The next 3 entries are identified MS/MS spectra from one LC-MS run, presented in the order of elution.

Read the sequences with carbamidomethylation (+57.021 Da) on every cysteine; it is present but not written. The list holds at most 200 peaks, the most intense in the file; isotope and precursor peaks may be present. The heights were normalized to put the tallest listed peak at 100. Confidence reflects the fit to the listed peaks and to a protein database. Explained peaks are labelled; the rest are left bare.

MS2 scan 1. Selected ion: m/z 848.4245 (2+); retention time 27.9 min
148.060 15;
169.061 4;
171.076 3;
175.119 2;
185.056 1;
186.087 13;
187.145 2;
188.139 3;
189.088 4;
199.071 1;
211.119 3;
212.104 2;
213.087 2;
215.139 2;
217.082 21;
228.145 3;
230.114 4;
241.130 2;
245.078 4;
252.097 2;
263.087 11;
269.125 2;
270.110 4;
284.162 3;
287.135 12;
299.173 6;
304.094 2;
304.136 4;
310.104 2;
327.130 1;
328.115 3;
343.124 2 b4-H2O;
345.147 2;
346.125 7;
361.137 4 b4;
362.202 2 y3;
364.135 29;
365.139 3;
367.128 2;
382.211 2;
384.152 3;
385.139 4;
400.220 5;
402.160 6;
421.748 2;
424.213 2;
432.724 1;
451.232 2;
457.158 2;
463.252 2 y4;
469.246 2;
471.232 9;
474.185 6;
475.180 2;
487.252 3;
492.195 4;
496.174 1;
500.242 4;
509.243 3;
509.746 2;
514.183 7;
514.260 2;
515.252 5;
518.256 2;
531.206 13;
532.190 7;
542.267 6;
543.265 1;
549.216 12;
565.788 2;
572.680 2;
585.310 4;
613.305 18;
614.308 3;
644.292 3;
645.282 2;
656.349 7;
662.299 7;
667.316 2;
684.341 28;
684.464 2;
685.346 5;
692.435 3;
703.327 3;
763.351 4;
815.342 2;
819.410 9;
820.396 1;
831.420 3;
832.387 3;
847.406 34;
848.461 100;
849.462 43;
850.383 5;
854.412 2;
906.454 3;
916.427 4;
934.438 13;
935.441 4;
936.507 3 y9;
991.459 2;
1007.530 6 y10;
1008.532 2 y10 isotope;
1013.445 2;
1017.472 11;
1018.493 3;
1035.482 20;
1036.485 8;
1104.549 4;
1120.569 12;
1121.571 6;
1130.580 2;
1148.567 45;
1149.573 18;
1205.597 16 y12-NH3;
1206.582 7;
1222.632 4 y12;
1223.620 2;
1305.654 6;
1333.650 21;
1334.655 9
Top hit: SGTDLSQASSVTVTSQK (confidence 0.90)
Modifications: none | Chemical formula: C68H118N20O30 | Mass error: +1.3 ppm | From protein: FRAS1-related extracellular matrix protein 2 (FREM2, F1MFH3) | Residues: 2033-2049 | Organism: Bos taurus | Measured neutral mass: 1694.834 Da

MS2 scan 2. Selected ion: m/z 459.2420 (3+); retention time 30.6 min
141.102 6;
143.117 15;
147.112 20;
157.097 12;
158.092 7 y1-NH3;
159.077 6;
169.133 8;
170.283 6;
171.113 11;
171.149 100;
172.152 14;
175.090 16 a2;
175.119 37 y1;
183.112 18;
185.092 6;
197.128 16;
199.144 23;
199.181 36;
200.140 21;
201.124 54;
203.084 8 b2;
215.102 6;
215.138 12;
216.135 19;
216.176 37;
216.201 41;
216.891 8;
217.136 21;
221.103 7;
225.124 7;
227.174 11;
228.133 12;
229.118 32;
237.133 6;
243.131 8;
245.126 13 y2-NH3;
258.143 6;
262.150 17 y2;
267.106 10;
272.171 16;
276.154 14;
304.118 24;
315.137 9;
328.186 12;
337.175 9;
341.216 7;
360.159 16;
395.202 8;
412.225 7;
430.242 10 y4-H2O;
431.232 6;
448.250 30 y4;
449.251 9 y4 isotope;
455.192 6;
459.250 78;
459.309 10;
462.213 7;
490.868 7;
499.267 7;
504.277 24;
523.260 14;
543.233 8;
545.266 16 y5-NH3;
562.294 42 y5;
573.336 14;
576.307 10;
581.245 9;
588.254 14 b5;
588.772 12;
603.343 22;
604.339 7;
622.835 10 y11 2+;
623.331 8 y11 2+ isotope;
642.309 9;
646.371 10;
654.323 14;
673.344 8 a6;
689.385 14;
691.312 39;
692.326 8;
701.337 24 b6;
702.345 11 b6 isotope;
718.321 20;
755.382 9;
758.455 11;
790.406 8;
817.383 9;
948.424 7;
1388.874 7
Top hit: MANRDLLNSVSR (confidence 0.99)
Modifications: none | Chemical formula: C55H98N20O19S | Mass error: +0.3 ppm | From protein: Annexin A7 (ANXA7, P20072) | Residues: 361-372 | Organism: Bos taurus | Measured neutral mass: 1374.704 Da

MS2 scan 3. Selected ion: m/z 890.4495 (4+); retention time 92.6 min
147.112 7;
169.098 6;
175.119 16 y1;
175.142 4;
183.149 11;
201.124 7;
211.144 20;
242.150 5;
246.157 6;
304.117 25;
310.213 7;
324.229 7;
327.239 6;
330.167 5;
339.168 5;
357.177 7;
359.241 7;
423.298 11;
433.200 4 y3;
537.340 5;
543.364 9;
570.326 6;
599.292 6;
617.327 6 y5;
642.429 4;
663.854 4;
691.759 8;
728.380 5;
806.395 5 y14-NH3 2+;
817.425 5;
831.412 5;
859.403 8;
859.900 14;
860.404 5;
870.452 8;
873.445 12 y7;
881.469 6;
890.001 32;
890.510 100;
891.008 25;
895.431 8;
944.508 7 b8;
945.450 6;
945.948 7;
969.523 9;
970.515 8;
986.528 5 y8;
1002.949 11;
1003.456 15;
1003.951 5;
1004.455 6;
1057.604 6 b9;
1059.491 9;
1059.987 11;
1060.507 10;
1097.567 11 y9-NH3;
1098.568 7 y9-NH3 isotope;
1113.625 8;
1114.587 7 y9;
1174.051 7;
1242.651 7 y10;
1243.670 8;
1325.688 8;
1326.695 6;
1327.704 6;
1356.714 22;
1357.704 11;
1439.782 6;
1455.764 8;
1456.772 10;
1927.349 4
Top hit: KLEMSELLLQQFSSQPAPDSSQQLQQALEER (confidence 0.90)
Modifications: none | Chemical formula: C152H248N42O54S | Mass error: +0.5 ppm | From protein: Golgin A2 (GOLGA2, A0A3Q1LTM9) | Residues: 375-405 | Organism: Bos taurus | Measured neutral mass: 3557.769 Da

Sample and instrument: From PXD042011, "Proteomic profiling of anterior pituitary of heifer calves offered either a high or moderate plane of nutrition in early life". The sample was taken from Bos taurus. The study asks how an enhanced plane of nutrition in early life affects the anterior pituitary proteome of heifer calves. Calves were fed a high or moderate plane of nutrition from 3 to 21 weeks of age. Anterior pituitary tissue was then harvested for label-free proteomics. The sample: material: anterior pituitary; time: 21 weeks of age. Protein cleavage by trypsin. Measured on Q Exactive HF (HCD).